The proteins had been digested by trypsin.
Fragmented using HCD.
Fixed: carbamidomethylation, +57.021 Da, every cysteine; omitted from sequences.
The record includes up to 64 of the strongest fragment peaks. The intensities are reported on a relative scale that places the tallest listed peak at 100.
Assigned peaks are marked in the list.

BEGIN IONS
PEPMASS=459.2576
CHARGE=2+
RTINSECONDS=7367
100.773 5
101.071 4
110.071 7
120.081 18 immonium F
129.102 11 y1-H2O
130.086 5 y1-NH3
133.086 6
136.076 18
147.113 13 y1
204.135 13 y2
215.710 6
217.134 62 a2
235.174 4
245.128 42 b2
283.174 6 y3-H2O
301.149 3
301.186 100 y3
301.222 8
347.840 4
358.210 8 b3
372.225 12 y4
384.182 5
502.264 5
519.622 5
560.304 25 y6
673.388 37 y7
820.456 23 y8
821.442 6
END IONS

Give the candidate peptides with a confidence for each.
1) PFLTSAPGK - 99%

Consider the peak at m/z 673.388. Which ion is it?
Assignment for m/z 673.388: y7, i.e. the last 7 residues (LTSAPGK), charge 1+.

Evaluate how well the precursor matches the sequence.
Calculation gives m/z 459.2582, hence an error of -1.3 ppm.

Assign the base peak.
You are looking at y3 at m/z 301.186, which corresponds to the last 3 residues (PGK), charge 1+.

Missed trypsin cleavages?
No missed sites.